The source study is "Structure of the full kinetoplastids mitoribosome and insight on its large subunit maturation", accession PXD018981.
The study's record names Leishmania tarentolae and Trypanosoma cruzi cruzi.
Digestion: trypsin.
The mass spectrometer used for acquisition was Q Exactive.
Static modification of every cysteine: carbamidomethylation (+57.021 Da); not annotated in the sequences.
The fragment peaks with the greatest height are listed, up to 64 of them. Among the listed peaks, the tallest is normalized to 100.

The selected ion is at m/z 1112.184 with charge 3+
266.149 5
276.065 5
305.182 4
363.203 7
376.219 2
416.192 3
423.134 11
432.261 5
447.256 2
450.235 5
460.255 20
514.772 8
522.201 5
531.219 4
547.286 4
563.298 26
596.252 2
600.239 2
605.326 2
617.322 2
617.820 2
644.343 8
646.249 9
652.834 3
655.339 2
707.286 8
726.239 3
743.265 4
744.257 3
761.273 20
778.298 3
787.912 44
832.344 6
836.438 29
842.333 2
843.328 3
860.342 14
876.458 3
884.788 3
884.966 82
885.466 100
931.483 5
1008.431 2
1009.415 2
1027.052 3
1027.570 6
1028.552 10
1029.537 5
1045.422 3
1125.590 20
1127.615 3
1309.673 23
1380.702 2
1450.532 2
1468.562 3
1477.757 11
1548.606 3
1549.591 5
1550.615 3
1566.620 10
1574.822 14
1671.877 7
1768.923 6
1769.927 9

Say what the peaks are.
* 305.182 = y3
* 376.219 = y4
* 447.256 = y5
* 605.326 = y7
* 931.483 = y11
* 514.772 = y12++
* 1125.590 = y13
* 563.298 = y13++
* 1309.673 = y15
* 655.339 = y15++
* 1380.702 = y16
* 1477.757 = y17
* 1574.822 = y18
* 787.912 = y18++
* 1671.877 = y19
* 836.438 = y19++
* 1768.923 = y20
* 884.966 = y20++
* 276.065 = b2
* 423.134 = b3
* 522.201 = b4
* 707.286 = b6
* 1008.431 = b9
* 1566.620 = b14
* 876.458 = y20-NH3++
* 1450.532 = b13-NH3
* 1548.606 = b14-H2O
* 1549.591 = b14-NH3
* 266.149 = int PPA
* 363.203 = int PPPA
* 416.192 = int PGFN
* 450.235 = int PPAPS
* 460.255 = int PPPPA
* 531.219 = int PGFND
* 547.286 = int PPPAPS
* 646.249 = int PGFNDD
* 885.466 = y20++ iso1
* 1769.927 = y20 iso1

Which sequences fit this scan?
1. CDFVGQPGFNDDDVPPPPAPSPPPSAASAAASAK (99%)

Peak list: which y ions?
y3, y4, y5, y7, y11, y12, y13, y15, y16, y17, y18, y19 and y20.

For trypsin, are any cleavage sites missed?
None present.